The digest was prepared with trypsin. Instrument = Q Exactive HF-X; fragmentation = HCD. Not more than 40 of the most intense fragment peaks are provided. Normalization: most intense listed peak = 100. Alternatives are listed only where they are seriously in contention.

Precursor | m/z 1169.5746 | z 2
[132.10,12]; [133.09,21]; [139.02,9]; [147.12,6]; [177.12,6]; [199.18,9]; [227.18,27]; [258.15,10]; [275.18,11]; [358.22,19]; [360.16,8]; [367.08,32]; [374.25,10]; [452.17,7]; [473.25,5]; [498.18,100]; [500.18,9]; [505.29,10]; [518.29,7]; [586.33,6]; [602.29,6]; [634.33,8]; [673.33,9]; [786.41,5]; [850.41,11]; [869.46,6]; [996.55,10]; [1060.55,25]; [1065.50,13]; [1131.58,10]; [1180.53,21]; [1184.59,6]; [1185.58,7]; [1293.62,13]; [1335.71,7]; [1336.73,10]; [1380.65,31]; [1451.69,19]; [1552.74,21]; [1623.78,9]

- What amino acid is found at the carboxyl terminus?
  Lysine, K.

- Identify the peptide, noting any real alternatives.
  ILMLDEATASLDSQSEEMVQK
Confidence: very strong
Next best: n/a

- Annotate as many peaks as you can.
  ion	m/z
y1	147.12
y2	275.18
y3	374.25
y4	505.29
y5	634.33
y7	850.41
y9	1065.50
y10	1180.53
y11	1293.62
y12	1380.65
y13	1451.69
y14	1552.74
y15	1623.78
b2	227.18
b3	358.22
b5	586.33
b7	786.41
y2-NH3	258.15
b8-H2O	869.46
a2	199.18
int. MLD	360.16
int. LMLD	473.25